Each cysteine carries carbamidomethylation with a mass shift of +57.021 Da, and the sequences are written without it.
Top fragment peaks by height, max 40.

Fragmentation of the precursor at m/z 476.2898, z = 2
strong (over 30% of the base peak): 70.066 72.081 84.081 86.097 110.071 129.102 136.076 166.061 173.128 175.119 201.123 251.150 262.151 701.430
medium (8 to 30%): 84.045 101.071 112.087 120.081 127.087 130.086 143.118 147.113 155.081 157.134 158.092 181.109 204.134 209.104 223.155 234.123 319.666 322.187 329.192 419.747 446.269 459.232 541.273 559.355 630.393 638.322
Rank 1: IHAALASLR (99%)
Modified residues: none | Molecular formula: C42H74N14O11 | Calculated monoisotopic mass: 950.5661 Da | Precursor mass error: -1.2 ppm | Intensity explained: 37% | Organism: Mus musculus | Observed mass: 950.565 Da | Residues the ladder does not order: A6-L8
Fragment matches:
ion	m/z
y1	175.12
y4	446.27
y5	559.36
y6	630.39
y7	701.43
y8++	419.75
b2	251.15
b3	322.19
y1-NH3	158.09
a2	223.16
imm(L/I)	86.10
imm(H)	110.07
imm(R-NH3)	112.09

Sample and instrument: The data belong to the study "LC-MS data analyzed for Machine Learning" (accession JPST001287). Sample organism: Mus musculus. The sample was digested using trypsin. The instrument in this experiment was Q Exactive.